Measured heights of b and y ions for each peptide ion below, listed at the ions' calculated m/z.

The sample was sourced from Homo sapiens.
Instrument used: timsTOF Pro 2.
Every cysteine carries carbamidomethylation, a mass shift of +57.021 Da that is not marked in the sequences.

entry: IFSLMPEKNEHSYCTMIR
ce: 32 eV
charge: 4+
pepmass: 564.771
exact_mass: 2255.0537
|Product m/z|Int. [%]|assignment|
|-----|-----|-----|
|930.4172|100|y7|
|1438.6566|80|y11|
|1310.5616|70|y10|
|520.2912|59|y4|
|1067.4761|55|y8|
|832.8796|52|y13²⁺|
|843.3851|42|y6|
|680.3218|14|y5|
|898.3998|14|y14²⁺|

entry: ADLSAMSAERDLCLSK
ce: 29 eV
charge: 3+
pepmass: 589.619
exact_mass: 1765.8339
|Product m/z|Int. [%]|assignment|
|-----|-----|-----|
|734.3502|100|y13²⁺|
|655.3156|77|y11²⁺|
|1178.5834|66|y10|
|507.2596|52|y4|
|848.4056|52|y15²⁺|
|690.8341|44|y12²⁺|
|1020.5143|42|y8|
|589.7953|40|y10²⁺|
|620.3436|39|y5|
|735.3705|38|y6|
|1032.4779|29|b10|
|347.2289|23|y3|
|790.8922|23|y14²⁺|
|387.1874|18|b4|
|510.7608|16|y8²⁺|
|876.3768|16|b9|
|891.4717|9|y7|
|1147.5048|7|b11|
|458.2245|6|b5|
|1309.6239|6|y11|
|1380.6610|6|y12|

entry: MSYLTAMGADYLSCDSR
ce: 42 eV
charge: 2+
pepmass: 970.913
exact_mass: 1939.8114
|Product m/z|Int. [%]|assignment|
|-----|-----|-----|
|667.3120|100|b6|
|382.1431|81|b3|
|537.2086|64|y4|
|1143.4735|61|y10|
|495.2272|54|b4|
|1345.5511|52|y12|
|1274.5140|50|y11|
|377.1779|47|y3|
|798.3525|47|b7|
|1015.4149|43|y8|
|737.3246|37|y6|
|624.2406|36|y5|
|900.3880|36|y7|
|855.3739|35|b8|
|1559.6829|24|y14|
|262.1510|23|y2|
|596.2748|23|b5|
|926.4110|19|b9|
|1446.5988|11|y13|
|1086.4520|10|y9|

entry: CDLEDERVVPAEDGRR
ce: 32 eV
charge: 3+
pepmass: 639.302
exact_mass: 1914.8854
|Product m/z|Int. [%]|assignment|
|-----|-----|-----|
|400.7041|100|y7²⁺|
|707.3194|93|b12²⁺|
|459.6847|70|b7²⁺|
|389.1489|58|b3|
|632.3110|48|y5|
|998.5378|30|y9|
|800.4009|15|y7|

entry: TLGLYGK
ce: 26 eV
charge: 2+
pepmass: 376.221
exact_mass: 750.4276
|Product m/z|Int. [%]|assignment|
|-----|-----|-----|
|367.1976|100|y3|
|537.3031|79|y5|
|480.2816|55|y4|
|204.1343|46|y2|
|650.3872|14|y6|

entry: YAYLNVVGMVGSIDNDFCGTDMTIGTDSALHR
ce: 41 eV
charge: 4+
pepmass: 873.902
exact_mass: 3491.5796
|Product m/z|Int. [%]|assignment|
|-----|-----|-----|
|583.3311|100|y5|
|511.2551|90|b4|
|625.2980|88|b5|
|891.4009|79|y16²⁺|
|698.3580|76|y6|
|1201.5994|69|y11|
|400.2065|61|y7²⁺|
|1241.5522|49|y23²⁺|
|1254.6188|36|b12|
|880.4564|16|b8|
|1167.5867|16|b11|
|724.3665|15|b6|
|856.4272|15|y8|
|969.5112|15|y9|

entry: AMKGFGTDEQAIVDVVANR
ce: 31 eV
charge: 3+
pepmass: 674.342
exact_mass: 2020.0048
|Product m/z|Int. [%]|assignment|
|-----|-----|-----|
|533.2371|100|b10²⁺|
|673.3628|97|y6|
|459.2674|87|y4|
|360.1990|76|y3|
|1136.5040|74|b11|
|772.4312|72|y7|
|956.5524|69|y9|
|469.2078|60|b9²⁺|
|558.3358|53|y5|
|443.2613|51|y8²⁺|
|568.7557|51|b11²⁺|
|674.8319|46|b13²⁺|
|885.5153|44|y8|
|808.3658|43|b8|
|535.2697|31|b5|
|1065.4669|30|b10|
|625.2977|11|b12²⁺|